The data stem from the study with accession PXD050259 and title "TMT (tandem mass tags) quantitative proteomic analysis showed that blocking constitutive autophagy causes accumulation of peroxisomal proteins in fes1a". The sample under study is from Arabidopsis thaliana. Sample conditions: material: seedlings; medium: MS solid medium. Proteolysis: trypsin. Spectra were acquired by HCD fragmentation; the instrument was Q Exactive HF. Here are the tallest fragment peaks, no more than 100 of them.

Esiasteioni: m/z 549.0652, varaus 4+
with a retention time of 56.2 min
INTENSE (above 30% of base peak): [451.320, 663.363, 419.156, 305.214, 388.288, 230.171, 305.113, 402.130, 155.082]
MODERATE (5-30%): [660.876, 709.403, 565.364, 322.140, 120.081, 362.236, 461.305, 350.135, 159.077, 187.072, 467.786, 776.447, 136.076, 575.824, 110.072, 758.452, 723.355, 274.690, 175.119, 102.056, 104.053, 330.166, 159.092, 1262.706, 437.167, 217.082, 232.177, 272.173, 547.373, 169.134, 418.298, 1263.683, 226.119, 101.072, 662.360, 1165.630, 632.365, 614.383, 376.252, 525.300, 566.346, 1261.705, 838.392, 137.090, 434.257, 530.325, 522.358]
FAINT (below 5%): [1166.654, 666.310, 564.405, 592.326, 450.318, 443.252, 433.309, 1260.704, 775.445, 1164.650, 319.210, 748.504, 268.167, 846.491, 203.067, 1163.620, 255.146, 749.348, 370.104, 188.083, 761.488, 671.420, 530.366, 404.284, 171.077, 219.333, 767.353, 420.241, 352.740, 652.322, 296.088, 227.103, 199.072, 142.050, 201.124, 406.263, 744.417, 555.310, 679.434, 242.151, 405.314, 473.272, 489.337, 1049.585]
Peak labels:
175.119  y1
272.173  y2
352.740  y3++
467.786  y5++
1049.585  y6
525.300  y6++
575.824  y7++
632.365  y8++
660.876  y9++
709.403  y10++
473.272  y10+++
362.236  b1
461.305  b2
663.363  b4
776.447  b5
255.146  y2-NH3
530.325  b3-H2O
433.309  a2
268.167  internal LPG
330.166  internal LTD
102.056  immonium E
305.214  whole tag
Ranked matches:
- (tmtpro)-GVSDLPGLTDTEK(tmtpro)PR | 99%
PTMs: a TMTpro tag on the N-terminus and a TMTpro tag on K13; Elemental formula: C83[13C]14H163N21[15N]4O31; Matched intensity: 31%; Precursor neutral mass: 2192.232 Da